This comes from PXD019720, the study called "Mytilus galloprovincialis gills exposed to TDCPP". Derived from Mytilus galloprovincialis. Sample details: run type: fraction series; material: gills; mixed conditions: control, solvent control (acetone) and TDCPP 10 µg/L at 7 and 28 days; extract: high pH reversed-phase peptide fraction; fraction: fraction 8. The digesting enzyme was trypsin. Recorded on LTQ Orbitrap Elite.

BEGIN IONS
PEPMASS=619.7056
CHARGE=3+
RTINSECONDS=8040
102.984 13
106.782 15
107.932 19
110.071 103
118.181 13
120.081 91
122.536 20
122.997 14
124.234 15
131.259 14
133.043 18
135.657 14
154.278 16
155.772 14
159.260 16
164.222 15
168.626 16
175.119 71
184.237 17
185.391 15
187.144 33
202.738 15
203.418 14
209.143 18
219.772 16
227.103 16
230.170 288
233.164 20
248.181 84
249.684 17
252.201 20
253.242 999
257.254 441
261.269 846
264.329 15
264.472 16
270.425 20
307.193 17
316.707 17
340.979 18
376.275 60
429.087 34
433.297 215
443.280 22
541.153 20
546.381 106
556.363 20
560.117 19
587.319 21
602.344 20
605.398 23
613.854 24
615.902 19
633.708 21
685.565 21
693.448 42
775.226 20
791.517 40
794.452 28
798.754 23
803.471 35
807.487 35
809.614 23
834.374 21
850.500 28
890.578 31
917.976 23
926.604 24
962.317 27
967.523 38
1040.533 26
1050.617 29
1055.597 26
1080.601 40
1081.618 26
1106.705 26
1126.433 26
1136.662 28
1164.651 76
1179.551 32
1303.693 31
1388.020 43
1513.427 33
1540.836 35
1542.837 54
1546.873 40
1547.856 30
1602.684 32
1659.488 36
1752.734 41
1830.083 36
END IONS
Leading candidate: (+229.16)-K(+229.16)GFVC(+57.02)NFLGK(+229.16)
Posterior probability: 0.90
Lower-ranked matches: none in contention
Modified residues: a TMT 6/10/11-plex tag on the N-terminus, a TMT 6/10/11-plex tag on K1, carbamidomethylation on C5 and a TMT 6/10/11-plex tag on K10
Molecular formula: C78[13C]12H144N17[15N]3O19S
Calculated monoisotopic mass: 1856.0951 Da
Matched intensity: 21%
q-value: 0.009
Neutral mass: 1856.095 Da
Peptide ends: one end was not made by the enzyme
Residues the ladder does not order: K1-F3
Labelled peaks: Imm-F (120.081); Imm-C(cam) (133.043); whole tag (230.170); y1 (376.275); y2 (433.297); y3 (546.381); y4 (693.448); b3 (791.517); y5 (807.487); b4 (890.578); y6 (967.523); b5 (1050.617); a6 (1136.662); b6 (1164.651)